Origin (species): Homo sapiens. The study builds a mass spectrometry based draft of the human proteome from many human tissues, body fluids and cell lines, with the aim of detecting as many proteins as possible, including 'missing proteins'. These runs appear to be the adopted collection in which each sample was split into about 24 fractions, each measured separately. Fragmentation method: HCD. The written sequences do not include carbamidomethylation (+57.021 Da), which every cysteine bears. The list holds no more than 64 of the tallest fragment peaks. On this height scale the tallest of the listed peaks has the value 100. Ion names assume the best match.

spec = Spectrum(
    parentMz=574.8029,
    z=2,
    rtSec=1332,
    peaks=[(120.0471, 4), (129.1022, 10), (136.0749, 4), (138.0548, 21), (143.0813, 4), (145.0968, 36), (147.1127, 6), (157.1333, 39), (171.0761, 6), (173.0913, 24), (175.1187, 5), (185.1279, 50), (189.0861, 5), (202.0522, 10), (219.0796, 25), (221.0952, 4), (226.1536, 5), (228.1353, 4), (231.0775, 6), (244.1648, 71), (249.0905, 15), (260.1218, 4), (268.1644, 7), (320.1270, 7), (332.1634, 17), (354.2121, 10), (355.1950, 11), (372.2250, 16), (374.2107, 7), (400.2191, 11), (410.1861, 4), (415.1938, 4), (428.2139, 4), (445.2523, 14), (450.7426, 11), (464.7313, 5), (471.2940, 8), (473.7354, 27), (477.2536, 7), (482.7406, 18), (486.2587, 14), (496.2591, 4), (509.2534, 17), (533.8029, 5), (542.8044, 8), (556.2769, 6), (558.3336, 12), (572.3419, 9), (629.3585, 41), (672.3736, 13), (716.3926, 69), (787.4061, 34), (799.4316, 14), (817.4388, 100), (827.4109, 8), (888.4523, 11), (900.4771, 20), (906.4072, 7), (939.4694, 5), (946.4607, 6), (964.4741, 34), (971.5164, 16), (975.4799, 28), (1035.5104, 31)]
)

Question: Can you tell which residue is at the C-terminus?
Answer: Lysine (K)

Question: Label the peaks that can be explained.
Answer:
* 129.1022 = y1-H2O
* 147.1127 = y1
* 157.1333 = a2
* 171.0761 = int TS-H2O
* 185.1279 = b2
* 189.0861 = int TS
* 219.0796 = int AM[Oxidation]
* 221.0952 = int M[Oxidation]T-CO
* 226.1536 = y2-H2O
* 228.1353 = int VQ
* 231.0775 = int M[Oxidation]T-H2O
* 244.1648 = y2
* 249.0905 = int M[Oxidation]T
* 268.1644 = b3-CH4SO
* 320.1270 = int AM[Oxidation]T
* 332.1634 = b3
* 354.2121 = y3-H2O
* 355.1950 = y3-NH3
* 372.2250 = y3
* 400.2191 = y8-H2O++
* 450.7426 = y9-CH4SO++
* 471.2940 = y4
* 473.7354 = y9-H2O++
* 482.7406 = y9++
* 509.2534 = y10-H2O++
* 542.8044 = precursor-CH4SO++
* 572.3419 = y5
* 629.3585 = y6
* 716.3926 = y7
* 799.4316 = y8-H2O
* 817.4388 = y8
* 900.4771 = y9-CH4SO
* 946.4607 = y9-H2O
* 964.4741 = y9
* 971.5164 = y10-CH4SO
* 1035.5104 = y10

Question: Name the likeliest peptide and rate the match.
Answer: {"IAM[Oxidation]TSGTVQPK": 0.99}

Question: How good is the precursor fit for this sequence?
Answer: Theoretical m/z 574.8026; mass error +0.5 ppm.

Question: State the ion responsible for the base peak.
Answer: For m/z 817.4388, the assignment is y8: the last 8 residues (TSGTVQPK), charge 1+.